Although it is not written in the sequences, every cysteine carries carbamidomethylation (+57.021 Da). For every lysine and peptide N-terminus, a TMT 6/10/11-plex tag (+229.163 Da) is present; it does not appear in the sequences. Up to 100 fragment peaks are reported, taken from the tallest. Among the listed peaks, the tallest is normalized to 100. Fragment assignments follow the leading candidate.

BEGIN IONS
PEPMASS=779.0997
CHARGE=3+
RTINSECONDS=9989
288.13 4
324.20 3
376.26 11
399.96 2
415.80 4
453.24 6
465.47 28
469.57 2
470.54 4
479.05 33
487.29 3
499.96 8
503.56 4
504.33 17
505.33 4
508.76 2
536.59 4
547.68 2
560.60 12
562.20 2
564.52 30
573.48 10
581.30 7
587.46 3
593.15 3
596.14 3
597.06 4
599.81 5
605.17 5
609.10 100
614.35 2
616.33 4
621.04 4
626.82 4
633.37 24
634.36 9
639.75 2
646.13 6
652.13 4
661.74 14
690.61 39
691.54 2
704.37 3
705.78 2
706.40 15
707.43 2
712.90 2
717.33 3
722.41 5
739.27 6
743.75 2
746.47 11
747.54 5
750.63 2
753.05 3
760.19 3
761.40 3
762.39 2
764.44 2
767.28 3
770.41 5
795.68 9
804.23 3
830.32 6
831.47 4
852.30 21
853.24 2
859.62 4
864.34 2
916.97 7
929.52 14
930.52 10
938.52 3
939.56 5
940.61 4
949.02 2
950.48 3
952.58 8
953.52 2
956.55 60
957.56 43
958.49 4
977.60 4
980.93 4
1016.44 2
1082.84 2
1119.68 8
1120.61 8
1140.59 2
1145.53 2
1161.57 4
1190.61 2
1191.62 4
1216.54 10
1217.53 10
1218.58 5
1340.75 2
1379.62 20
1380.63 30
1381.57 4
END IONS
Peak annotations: 376.26: y1; 504.33: y2; 633.37: y3; 746.47: y4; 859.62: y5; 956.55: y6; 479.05: y6^2; 1119.68: y7; 560.60: y7^2; 1190.61: y8; 717.33: b4; 929.52: b6; 465.47: b6^2; 1016.44: b7; 1145.53: b8; 573.48: b8^2; 1216.54: b9; 609.10: b9^2; 1379.62: b10; 690.61: b10^2; 795.68: b12^2; 852.30: b13^2; 487.29: y2-NH3; 616.33: y3-NH3; 939.56: y6-NH3; 564.52: b8-H2O^2; 505.33: y2 13C; 634.36: y3 13C; 747.54: y4 13C; 930.52: b6 13C; 957.56: y6 13C
Interpretation: ETQELVSEAYPILEQK (secure)
PTMs: only the fixed ones
Elemental formula: C99[13C]8H173N21[15N]2O34
Calculated monoisotopic mass: 2334.2724 Da
Matched intensity: 64%
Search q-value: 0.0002
From protein: Vezatin (VEZT, Q9HBM0)
Protein positions: 459-474
Organism: Homo sapiens
Stretches of unproven order: E1-E4, L5-V6

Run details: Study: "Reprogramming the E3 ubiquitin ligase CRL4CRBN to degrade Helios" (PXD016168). Species of origin: Homo sapiens. Experimental condition: run type: fraction series; strain: Jurkat; material: cells; health: T-cell acute lymphoblastic leukemia cell line; time: 4 hours; tmt channels: vehicle (DMSO) x3, ALV1 1 µM, ALV2 1 µM; fraction: 5. Protein cleavage by trypsin. Peptides were fragmented with CID and the spectra were recorded on Orbitrap Fusion Lumos. MS2 resolution: low (0.5 m/z tolerance).